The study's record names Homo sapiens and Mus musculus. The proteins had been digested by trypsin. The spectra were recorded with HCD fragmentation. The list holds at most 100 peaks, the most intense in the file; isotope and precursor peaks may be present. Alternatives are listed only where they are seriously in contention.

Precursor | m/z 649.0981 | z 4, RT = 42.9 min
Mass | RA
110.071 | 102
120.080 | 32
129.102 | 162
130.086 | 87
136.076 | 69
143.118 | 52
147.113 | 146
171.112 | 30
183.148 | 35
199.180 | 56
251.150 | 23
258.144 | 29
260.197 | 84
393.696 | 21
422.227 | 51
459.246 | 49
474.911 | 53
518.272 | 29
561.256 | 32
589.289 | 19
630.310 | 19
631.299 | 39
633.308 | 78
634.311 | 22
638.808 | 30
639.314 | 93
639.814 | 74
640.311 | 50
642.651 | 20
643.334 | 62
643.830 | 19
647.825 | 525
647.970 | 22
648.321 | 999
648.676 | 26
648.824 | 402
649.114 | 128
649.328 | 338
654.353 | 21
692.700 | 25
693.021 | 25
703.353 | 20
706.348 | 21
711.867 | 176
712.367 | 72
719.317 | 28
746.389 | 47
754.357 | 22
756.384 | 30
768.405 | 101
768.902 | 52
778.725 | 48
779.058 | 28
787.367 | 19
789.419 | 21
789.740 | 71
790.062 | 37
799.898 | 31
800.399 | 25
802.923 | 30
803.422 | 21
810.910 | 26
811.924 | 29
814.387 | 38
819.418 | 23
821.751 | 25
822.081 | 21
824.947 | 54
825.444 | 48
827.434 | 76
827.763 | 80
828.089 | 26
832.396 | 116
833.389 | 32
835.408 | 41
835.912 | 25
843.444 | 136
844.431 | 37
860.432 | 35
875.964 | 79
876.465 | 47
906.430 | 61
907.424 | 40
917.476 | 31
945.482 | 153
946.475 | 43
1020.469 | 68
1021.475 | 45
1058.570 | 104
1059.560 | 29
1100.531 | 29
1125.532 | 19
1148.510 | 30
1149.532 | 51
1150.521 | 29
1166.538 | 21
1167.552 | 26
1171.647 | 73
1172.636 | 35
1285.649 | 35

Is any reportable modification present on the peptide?
Yes, it carries carbamidomethylation on C5.

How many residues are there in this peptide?
It has 22 residues.

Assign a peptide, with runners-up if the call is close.
ILDRC(cam)SSILLHGKEQPLDEELK (confidence 0.99)

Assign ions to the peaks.
- y1, 147.113
- y2, 260.197
- y4, 518.272
- y5, 633.308
- y6, 746.389
- y7, 843.444
- y7++, 422.227
- y9, 1100.531
- y11, 1285.649
- y11++, 643.334
- y12++, 711.867
- y12+++, 474.911
- y13++, 768.405
- y14++, 824.947
- y20+++, 789.740
- y21+++, 827.434
- b7, 832.396
- b8, 945.482
- b9, 1058.570
- b10, 1171.647
- b14++, 811.924
- b15++, 875.964
- b17+++, 654.353
- b18+++, 692.700
- b20+++, 778.725
- y1-H2O, 129.102
- y1-NH3, 130.086
- y12-NH3++, 703.353
- b7-H2O, 814.387
- b14-H2O++, 802.923
- a2, 199.180
- internal-LH, 251.150
- internal-KE, 258.144
- imm H, 110.071
- y5 isotope, 634.311
- y11++ isotope, 643.830
- y12++ isotope, 712.367
- y13++ isotope, 768.902
- b20+++ isotope, 779.058
- b14-H2O++ isotope, 803.422
- y14++ isotope, 825.444
- y21+++ isotope, 827.763
- b15++ isotope, 876.465

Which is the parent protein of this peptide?
Sodium/potassium-transporting ATPase subunit alpha-1 (ATP1A1, P05023, Homo sapiens), residues 514 to 535 (other genes whose proteins hold it: 1).

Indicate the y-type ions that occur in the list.
y1, y2, y4, y5, y6, y7, y9, y11, y12, y13, y14, y20 and y21.

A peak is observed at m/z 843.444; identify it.
The ion y7 accounts for m/z 843.444: the last 7 residues (PLDEELK), charge 1+.